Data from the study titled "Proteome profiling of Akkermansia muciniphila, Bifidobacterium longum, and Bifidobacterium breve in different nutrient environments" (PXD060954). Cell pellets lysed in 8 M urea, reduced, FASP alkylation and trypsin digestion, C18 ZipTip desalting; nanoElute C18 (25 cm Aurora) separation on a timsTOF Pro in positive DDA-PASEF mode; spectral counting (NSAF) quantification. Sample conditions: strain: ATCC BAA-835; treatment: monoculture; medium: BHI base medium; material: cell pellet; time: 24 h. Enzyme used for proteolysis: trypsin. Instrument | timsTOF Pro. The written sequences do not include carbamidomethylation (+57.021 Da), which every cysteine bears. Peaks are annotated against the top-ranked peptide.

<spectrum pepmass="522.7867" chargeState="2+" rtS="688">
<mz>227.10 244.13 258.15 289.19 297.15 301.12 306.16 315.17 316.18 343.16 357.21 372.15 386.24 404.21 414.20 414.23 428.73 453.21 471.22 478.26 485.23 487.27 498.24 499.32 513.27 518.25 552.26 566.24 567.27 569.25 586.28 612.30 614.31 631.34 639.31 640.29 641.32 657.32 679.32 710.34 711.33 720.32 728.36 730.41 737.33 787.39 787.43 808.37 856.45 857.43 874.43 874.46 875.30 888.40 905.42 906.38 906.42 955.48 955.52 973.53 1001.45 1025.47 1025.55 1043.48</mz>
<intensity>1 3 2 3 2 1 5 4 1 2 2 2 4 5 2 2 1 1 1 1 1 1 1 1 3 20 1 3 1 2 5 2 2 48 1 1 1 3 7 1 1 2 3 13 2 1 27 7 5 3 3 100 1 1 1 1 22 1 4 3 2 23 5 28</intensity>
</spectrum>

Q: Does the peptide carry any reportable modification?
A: Modifications to report: none.

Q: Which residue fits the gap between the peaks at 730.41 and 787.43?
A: The gap equals 57.02 and corresponds to glycine (G), which has a residue mass of 57.02.

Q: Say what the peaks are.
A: 289.19 = y3 | 404.21 = y4 | 518.25 = y5 | 631.34 = y6 | 730.41 = y7 | 787.43 = y8 | 874.46 = y9 | 973.53 = y10 | 487.27 = y10^2 | 258.15 = b3 | 315.17 = b4 | 414.23 = b5 | 614.31 = y6-NH3 | 856.45 = y9-H2O | 857.43 = y9-NH3 | 428.73 = y9-H2O^2 | 955.52 = y10-H2O | 478.26 = y10-H2O^2 | 297.15 = b4-H2O | 386.24 = a5 | 244.13 = internal-VSG | 301.12 = internal-NDA | 343.16 = internal-LND | 372.15 = internal-NDAA | 414.20 = internal-LNDA

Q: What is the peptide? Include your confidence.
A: AVSGVLNDAAK - almost certain, 99%
Probable co-eluting peptide: HPEIMEMR, 2+, precursor 521.74. Ions: 306.16 = y2 | 566.24 = y4 | 679.32 = y5 | 737.33 = b6 | 808.37 = y6 | 905.42 = y7